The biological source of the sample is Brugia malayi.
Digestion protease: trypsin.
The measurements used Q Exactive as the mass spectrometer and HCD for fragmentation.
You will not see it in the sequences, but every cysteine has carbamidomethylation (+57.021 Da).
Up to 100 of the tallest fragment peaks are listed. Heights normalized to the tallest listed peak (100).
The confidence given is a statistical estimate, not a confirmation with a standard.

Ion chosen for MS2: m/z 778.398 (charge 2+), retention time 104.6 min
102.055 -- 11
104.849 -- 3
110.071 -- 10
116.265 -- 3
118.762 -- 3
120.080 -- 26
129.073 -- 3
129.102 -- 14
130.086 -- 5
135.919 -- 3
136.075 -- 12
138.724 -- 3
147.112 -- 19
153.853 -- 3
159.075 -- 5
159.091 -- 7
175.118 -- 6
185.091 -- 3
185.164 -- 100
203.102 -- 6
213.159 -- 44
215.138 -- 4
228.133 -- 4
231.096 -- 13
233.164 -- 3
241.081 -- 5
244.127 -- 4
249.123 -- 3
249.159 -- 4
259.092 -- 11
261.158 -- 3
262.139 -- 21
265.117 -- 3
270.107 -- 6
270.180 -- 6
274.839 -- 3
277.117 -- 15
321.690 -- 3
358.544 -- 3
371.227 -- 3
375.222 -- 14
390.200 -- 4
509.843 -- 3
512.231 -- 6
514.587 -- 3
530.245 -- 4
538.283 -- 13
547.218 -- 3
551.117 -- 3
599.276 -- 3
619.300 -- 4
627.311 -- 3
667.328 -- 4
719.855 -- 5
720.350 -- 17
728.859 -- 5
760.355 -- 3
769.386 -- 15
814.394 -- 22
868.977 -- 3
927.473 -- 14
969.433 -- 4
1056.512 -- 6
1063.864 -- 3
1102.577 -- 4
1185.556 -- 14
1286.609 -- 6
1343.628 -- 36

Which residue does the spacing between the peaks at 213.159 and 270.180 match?
The observed gap, 57.021, agrees with the residue mass of glycine (G), 57.021.

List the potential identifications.
  VLGTEELFEYIDK - firm, 99%

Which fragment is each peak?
{"185.164": "a(2)", "213.159": "b(2)", "1343.628": "y(11)", "120.080": "Imm-F", "814.394": "y(6)", "262.139": "y(2)", "147.112": "y(1)", "720.350": "y(12)-NH3++", "769.386": "parent-H2O++", "277.117": "internal FE", "375.222": "y(3)", "927.473": "y(7)", "1185.556": "y(9)", "129.102": "y(1)-H2O", "538.283": "y(4)", "231.096": "internal TE", "136.075": "Imm-Y", "102.055": "Imm-E", "259.092": "internal EE", "270.180": "b(3)", "203.102": "internal TE-CO", "1056.512": "y(8)", "1286.609": "y(10)", "728.859": "y(12)++", "719.855": "y(12)-H2O++", "241.081": "internal EE-H2O", "159.075": "internal GT", "130.086": "y(1)-NH3", "244.127": "y(2)-H2O", "390.200": "internal ELF", "667.328": "y(5)", "233.164": "internal LF-CO", "261.158": "internal LF", "371.227": "b(4)", "249.123": "internal FE-CO"}

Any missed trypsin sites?
Missed sites: 0.